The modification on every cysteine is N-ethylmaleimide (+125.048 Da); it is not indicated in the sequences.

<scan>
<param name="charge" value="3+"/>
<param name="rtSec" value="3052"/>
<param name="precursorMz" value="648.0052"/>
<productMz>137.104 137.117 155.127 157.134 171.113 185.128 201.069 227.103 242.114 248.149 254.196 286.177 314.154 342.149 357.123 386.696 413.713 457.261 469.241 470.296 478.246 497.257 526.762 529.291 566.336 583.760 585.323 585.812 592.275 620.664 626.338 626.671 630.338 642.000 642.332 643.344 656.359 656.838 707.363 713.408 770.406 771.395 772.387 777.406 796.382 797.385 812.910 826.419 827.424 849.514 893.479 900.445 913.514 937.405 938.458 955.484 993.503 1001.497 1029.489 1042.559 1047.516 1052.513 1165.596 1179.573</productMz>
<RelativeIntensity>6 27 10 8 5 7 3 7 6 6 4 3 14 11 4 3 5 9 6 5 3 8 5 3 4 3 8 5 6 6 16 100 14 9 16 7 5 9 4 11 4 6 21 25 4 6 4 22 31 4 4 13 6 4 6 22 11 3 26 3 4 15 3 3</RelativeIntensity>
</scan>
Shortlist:
1) ALR[Label:13C(6)15N(4)]EYEQEK[Label:13C(6)15N(2)]FTQM[Oxidation]VK[Label:13C(6)15N(2)] (prob. 99%)
Modifications: a heavy SILAC label on R3, a heavy SILAC label on K9, oxidation on M13 and a heavy SILAC label on K15; Formula: C66[13C]18H134N14[15N]8O27S; Calculated mass: 1940.9876 Da; Matched intensity: 57%; Backbone bonds with an ion: 12 of 14
Ion assignments:
* 626.67 = prec-CH4SO+++
* 137.12 = y1-H2O
* 1029.49 = b8
* 777.41 = y6
* 772.39 = b6
* 642.33 = prec-NH3+++
* 630.34 = y5
* 900.45 = b7
* 713.41 = y6-CH4SO
* 155.13 = y1
* 656.84 = b10++
* 642.00 = prec-H2O+++
* 457.26 = y7++
* 157.13 = a2
* 643.34 = b5
* 185.13 = b2
* 913.51 = y7
* 771.40 = b12++
* 585.81 = y9++
* 254.20 = y2
* 849.51 = y7-CH4SO
* 707.36 = b11++
* 796.38 = y12++
* 566.34 = y5-CH4SO
* 1165.60 = b9
* 1042.56 = y8
* 529.29 = y4
* 1001.50 = a8
* 386.70 = b6++

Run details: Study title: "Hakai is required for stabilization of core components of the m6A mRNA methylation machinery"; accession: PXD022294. Sample species: Drosophila melanogaster. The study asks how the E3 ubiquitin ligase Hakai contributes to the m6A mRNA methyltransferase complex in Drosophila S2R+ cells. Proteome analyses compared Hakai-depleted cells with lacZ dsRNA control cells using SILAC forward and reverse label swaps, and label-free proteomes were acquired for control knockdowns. Sample details: strain: S2R+; material: cells; silac mix: Hakai knockdown (heavy) vs lacZ control knockdown (light), forward. Proteolytic enzyme: trypsin. Fragment spectra were generated by HCD and measured on Q Exactive Plus.